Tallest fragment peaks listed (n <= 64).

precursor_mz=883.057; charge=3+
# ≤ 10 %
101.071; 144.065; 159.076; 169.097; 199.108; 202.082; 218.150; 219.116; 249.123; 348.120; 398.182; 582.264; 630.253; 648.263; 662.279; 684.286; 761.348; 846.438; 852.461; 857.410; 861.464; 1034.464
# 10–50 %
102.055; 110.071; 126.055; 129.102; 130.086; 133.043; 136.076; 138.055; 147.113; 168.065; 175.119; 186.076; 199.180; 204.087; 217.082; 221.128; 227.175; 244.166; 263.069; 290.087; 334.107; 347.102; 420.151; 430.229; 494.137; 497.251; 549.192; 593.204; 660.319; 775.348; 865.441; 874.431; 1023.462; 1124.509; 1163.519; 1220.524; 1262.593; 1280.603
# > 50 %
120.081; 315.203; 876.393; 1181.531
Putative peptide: LLSNW(diox)EVC(cam)ADM(ox)VGTFTDTEDPAK - fairly high, 85%
Modified residues: dioxidation on W5, carbamidomethylation on C8 and oxidation on M11
Formula: C112H171N27O43S2
Bonds covered: 14 of 22
Protein's organism: Mus musculus
Observed mass: 2646.149 Da
Residues whose order the peaks leave open: S3-V7, A9-D10, T16-D17, T18-E19
Fragment ions: 102.055 immonium E, 120.081 immonium F, 129.102 y1-H2O+, 130.086 y1-NH3+, 133.043 immonium C(cam), 147.113 y1+, 159.076 int(GT), 169.097 int(PA), 199.180 a2+, 202.082 int(SN), 217.082 int(TD), 218.150 y2+, 221.128 int(TF-CO), 227.175 b2+, 249.123 int(TF), 263.069 int(DM(ox)), 315.203 y3+, 334.107 int(ADM(ox)), 347.102 int(C(cam)AD), 348.120 int(W(diox)E), 420.151 int(SNW(diox)), 430.229 y4+, 494.137 int(C(cam)ADM(ox)), 549.192 int(SNW(diox)E), 582.264 y11-H2O++, 660.319 y6+, 846.438 a7+, 857.410 b7-NH3+, 874.431 b7+, 876.393 y8+, 1023.462 y9+, 1034.464 b8+, 1124.509 y10+, 1163.519 y11-H2O+, 1181.531 y11+, 1220.524 b10+, 1262.593 y12-H2O+, 1280.603 y12+

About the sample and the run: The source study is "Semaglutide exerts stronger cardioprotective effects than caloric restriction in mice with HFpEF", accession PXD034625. Sample source (organism): Mus musculus. Proteins from plasma digested with trypsin, peptides fractionated offline (Dionex Ultimate 3000), separated by Easy-nLC 1200 and measured on Orbitrap Exploris 480 or Q Exactive HF; DDA library runs, DIA for samples. Recorded for this sample: material: blood plasma. Proteolysis was carried out with trypsin. Acquired with HCD fragmentation.